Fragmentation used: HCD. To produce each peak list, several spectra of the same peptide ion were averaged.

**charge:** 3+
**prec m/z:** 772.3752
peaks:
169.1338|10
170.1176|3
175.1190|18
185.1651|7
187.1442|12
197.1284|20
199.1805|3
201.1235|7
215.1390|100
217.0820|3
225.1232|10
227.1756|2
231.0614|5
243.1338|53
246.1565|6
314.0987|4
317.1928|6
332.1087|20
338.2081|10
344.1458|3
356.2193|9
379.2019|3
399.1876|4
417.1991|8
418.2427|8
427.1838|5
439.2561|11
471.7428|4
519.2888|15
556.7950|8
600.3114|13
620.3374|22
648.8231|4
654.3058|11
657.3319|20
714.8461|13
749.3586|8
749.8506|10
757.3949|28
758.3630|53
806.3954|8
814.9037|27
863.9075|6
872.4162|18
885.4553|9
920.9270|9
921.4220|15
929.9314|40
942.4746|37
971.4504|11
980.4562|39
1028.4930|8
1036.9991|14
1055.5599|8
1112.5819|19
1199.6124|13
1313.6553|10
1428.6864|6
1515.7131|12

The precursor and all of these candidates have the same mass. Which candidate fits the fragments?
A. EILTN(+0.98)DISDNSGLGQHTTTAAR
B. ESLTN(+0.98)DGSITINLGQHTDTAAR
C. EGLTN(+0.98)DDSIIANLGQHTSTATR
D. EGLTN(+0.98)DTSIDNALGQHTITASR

Option: A; peptide: EILTN(+0.98)DISDNSGLGQHTTTAAR. The b and y ions that match come to 29 for A, 7 for B, 1 for C and 1 for D.

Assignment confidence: confident
Peak identities: y1 (175.1190) | int(IL-CO) (199.1805) | int(IS) (201.1235) | a2 (215.1390) | int(TN(+0.98)) (217.0820) | b2-H2O (225.1232) | int(IL) (227.1756) | int(N(+0.98)D) (231.0614) | b2 (243.1338) | y2 (246.1565) | int(TN(+0.98)D-H2O) (314.0987) | y3 (317.1928) | int(TN(+0.98)D) (332.1087) | b3-H2O (338.2081) | int(N(+0.98)DI) (344.1458) | b3 (356.2193) | y7²⁺ (379.2019) | y4 (418.2427) | b4-H2O (439.2561) | y9²⁺ (471.7428) | y5 (519.2888) | y11²⁺ (556.7950) | y12²⁺ (600.3114) | y6 (620.3374) | y13-NH3²⁺ (648.8231) | y13²⁺ (657.3319) | y14²⁺ (714.8461) | y15-H2O²⁺ (749.3586) | y15-NH3²⁺ (749.8506) | y7 (757.3949) | y15²⁺ (758.3630) | y16-NH3²⁺ (806.3954) | y16²⁺ (814.9037) | y17-NH3²⁺ (863.9075) | y17²⁺ (872.4162) | y8 (885.4553) | y18-H2O²⁺ (920.9270) | y18-NH3²⁺ (921.4220) | y18²⁺ (929.9314) | y9 (942.4746) | y19-H2O²⁺ (971.4504) | y19²⁺ (980.4562) | y20-NH3²⁺ (1028.4930) | y20²⁺ (1036.9991) | y10 (1055.5599) | y11 (1112.5819) | y12 (1199.6124) | y13 (1313.6553) | y14 (1428.6864) | y15 (1515.7131)